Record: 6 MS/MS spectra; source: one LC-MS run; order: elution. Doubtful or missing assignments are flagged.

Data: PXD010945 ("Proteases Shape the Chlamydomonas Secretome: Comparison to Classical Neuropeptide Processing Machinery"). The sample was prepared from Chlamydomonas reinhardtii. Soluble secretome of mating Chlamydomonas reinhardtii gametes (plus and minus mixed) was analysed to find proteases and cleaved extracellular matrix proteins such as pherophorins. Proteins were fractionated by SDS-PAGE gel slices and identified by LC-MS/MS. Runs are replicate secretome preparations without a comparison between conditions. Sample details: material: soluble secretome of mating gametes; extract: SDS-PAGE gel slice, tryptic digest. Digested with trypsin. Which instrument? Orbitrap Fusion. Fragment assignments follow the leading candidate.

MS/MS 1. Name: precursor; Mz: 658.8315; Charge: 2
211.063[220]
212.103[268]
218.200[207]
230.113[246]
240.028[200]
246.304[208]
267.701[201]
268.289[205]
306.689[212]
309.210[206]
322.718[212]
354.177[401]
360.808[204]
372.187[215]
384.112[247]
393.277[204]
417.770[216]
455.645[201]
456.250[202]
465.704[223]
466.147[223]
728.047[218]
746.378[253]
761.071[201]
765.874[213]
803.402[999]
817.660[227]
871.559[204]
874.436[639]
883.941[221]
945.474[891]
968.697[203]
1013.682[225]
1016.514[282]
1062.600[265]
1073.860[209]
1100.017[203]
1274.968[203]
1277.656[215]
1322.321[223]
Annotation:
746.378: y8
803.402: y9
874.436: y10
945.474: y11
1016.514: y12
230.113: b3
372.187: b5
212.103: b3-H2O
354.177: b5-H2O
Proposed sequence: GATAAAAGAAAESAAR
Probability: 90%
Could also be: none
Mods: none; Theoretical neutral mass: 1315.6480 Da; Precursor error: +0.3 ppm; Protein match: GCF C-terminal domain-containing protein (CHLRE_06g269350v5, A0A2K3DN72); Residues: 604-619; Species: Chlamydomonas reinhardtii; Order not fixed by the main ion series: G1-T3, A9-R16

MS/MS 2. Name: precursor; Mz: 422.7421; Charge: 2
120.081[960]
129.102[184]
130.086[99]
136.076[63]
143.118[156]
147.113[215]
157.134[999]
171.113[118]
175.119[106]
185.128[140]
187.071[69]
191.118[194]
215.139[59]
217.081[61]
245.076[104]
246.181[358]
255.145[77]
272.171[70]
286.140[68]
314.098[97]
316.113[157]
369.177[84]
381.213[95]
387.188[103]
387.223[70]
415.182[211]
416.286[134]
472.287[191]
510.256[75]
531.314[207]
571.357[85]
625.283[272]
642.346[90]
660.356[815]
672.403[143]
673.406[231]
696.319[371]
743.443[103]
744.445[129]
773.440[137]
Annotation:
147.113: y1
246.181: y2
416.286: y4
531.314: y5
660.356: y6
773.440: y7
387.223: y7^2
185.128: b2
129.102: y1-H2O
130.086: y1-NH3
642.346: y6-H2O
157.134: a2
143.118: internal AV-CO
171.113: internal AV
187.071: internal DA
217.081: internal ED-CO
245.076: internal ED
286.140: internal DAV
316.113: internal EDA
415.182: internal EDAV
Proposed sequence: ALEDAVVK
Probability: 95%
Could also be: none
Mods: none; Theoretical neutral mass: 843.4702 Da; Precursor error: -0.6 ppm; Protein match: peptidylprolyl isomerase (CHLRE_01g001750v5, A8JD56); Residues: 385-392; Species: Chlamydomonas reinhardtii; Order not fixed by the main ion series: A5-V6
Likely also present: FADESFK [z=2] - y3 381.213, y4 510.256, y5 625.283, y6 696.319

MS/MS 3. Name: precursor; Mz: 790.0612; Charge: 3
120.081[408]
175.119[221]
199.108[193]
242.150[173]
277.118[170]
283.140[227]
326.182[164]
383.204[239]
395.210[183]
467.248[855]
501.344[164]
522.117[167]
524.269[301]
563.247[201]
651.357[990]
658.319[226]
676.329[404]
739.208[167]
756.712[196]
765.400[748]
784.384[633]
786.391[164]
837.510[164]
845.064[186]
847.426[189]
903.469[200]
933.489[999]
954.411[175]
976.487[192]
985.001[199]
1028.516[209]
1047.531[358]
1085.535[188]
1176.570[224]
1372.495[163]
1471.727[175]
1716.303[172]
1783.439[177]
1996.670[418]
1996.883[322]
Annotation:
175.119: y1
651.357: y5
326.182: y5^2
765.400: y6
383.204: y6^2
933.489: y8
467.248: y8^2
1047.531: y9
524.269: y9^2
1176.570: y10
903.469: y15^2
985.001: y16^2
1028.516: y17^2
1085.535: y18^2
199.108: b2
563.247: b5
676.329: b6
976.487: y16-NH3^2
658.319: b6-H2O
784.384: precursor-NH3^3
242.150: internal LQ
277.118: internal FE
283.140: internal NPA
120.081: imm. F
Proposed sequence: TPNSYILQQFENPANPEIHR
Probability: 99%
Could also be: none
Mods: none; Theoretical neutral mass: 2367.1608 Da; Precursor error: +0.4 ppm; Protein match: Cysteine synthase (CHLRE_03g172850v5, A0A2K3DX63); Residues: 198-217; Species: Chlamydomonas reinhardtii; Order not fixed by the main ion series: T1-P2, L7-F10, P13-A14, P16-H19

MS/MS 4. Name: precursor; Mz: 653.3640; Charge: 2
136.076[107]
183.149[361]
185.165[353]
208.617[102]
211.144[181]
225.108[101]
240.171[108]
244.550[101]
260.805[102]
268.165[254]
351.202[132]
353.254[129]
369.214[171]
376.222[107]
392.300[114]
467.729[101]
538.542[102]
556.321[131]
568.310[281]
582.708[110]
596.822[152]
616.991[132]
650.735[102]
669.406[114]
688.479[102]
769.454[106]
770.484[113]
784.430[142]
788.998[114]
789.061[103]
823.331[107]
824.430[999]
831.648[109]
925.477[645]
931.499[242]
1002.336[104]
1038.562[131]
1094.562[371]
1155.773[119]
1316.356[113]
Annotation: no ion series assigned
Proposed sequence: no confident match
A peptide near this m/z would explain some peaks: IVYFDLGLPNR [z=2] - b3 376.222, y5 556.321, y6 669.406, y7 784.430, y8 931.499, y9 1094.562

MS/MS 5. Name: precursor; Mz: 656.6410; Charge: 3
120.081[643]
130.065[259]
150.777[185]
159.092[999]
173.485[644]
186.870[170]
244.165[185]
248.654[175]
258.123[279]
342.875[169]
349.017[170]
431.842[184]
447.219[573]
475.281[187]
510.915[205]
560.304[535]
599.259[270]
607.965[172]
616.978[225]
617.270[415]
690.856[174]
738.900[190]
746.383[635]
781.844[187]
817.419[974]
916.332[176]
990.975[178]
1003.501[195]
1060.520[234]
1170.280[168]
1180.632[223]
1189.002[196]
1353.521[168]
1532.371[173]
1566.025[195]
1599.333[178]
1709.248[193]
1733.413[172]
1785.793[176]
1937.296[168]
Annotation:
447.219: y4
560.304: y5
746.383: y6
817.419: y7
1003.501: y8
1060.520: y9
617.270: b6
599.259: b6-H2O
258.123: internal WA
120.081: imm. F
159.092: imm. W
Proposed sequence: QAGMTQFGSGWAWLNADK
Probability: 90%
Could also be: none
Mods: none; Theoretical neutral mass: 1966.8996 Da; Precursor error: +0.8 ppm; Order not fixed by the main ion series: Q1-Q6, F7-S9, N15-K18

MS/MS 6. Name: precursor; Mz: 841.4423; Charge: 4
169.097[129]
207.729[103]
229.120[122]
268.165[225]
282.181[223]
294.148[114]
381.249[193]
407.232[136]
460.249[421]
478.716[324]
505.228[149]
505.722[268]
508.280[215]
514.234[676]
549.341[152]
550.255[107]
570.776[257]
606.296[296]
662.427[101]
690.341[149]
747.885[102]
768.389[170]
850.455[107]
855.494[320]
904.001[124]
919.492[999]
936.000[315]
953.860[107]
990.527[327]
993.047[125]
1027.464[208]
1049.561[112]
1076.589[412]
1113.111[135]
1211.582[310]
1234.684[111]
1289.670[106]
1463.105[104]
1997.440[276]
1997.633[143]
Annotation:
294.148: y2
407.232: y3
508.280: y4
919.492: y8
460.249: y8^2
990.527: y9
1289.670: y12
936.000: y19^2
1076.589: y22^2
478.716: b8^2
1027.464: b9
514.234: b9^2
570.776: b10^2
1211.582: b11
606.296: b11^2
690.341: b13^2
855.494: y8-CH4SO
850.455: y17-NH3^2
904.001: y19-CH4SO^2
505.228: b9-H2O^2
505.722: b9-NH3^2
169.097: internal AP
229.120: internal DL
268.165: internal LPG
282.181: internal LAP
381.249: internal LPGL
549.341: internal PALPGL
Proposed sequence: QHSQTM[Oxidation]INALAPALPGLIGGSADLAPSNLTLM[Oxidation]K
Probability: 90%
Could also be: none
Mods: oxidation on M6 and oxidation on M32; Theoretical neutral mass: 3361.7374 Da; Precursor error: +0.8 ppm; Protein match: transketolase (CHLRE_02g080200v5, A8IAN1); Residues: 410-442; Species: Chlamydomonas reinhardtii; Order not fixed by the main ion series: Q1-N8, P12-A13, P15-S21, A22-L24, P26-L29, M32-K33